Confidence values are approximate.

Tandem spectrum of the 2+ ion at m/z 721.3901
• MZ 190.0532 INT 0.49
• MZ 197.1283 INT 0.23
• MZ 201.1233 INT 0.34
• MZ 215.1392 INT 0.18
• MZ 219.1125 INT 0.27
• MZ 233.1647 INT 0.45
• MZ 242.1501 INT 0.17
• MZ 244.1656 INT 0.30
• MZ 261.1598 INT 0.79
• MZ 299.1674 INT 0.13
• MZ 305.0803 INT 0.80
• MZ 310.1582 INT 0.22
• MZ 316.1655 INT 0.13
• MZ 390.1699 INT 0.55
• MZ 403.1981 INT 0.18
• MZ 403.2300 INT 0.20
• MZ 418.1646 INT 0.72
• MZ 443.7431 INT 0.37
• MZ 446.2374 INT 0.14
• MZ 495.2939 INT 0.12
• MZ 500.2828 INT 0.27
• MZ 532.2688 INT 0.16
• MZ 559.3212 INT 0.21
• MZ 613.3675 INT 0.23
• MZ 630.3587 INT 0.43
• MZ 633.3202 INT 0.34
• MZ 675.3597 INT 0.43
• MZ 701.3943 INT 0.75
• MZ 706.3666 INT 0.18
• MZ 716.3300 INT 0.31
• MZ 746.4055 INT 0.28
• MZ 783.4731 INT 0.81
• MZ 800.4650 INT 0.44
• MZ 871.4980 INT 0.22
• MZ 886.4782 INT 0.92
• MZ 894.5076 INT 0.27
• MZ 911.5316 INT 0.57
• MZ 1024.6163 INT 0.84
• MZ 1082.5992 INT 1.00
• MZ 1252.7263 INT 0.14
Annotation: y2 = 244.1656, y4 = 500.2828, y5 = 613.3675, y7 = 783.4731, y8 = 911.5316, y9 = 1024.6163, y11 = 1252.7263, b1 = 190.0532, b2 = 305.0803, b3 = 418.1646, b6 = 716.3300, y8-17 = 894.5076, a3 = 390.1699, int. IQ = 242.1501
Candidate: [+42.0106]-M[+15.9949]DIIQGLIQQPK, 99%
Modifications: acetylation on the N-terminus and oxidation on M1
Elemental formula: C63H108N16O20S
Backbone bonds with an ion: 9 of 11
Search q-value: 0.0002
Protein match: Intracellular protein transport protein USO1 (USO1, P25386)
Protein positions: 1-12
Neutral mass: 1440.766 Da
Residues whose order the peaks leave open: P11-K12

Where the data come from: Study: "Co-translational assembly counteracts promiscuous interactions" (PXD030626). The sample comes from Saccharomyces cerevisiae. Experimental condition: material: affinity pull-down eluate. Enzymatic digestion was performed using trypsin. MS instrument: Orbitrap Fusion Lumos. Processing: isotope clusters collapsed and converted to charge 1; other peaks left as measured.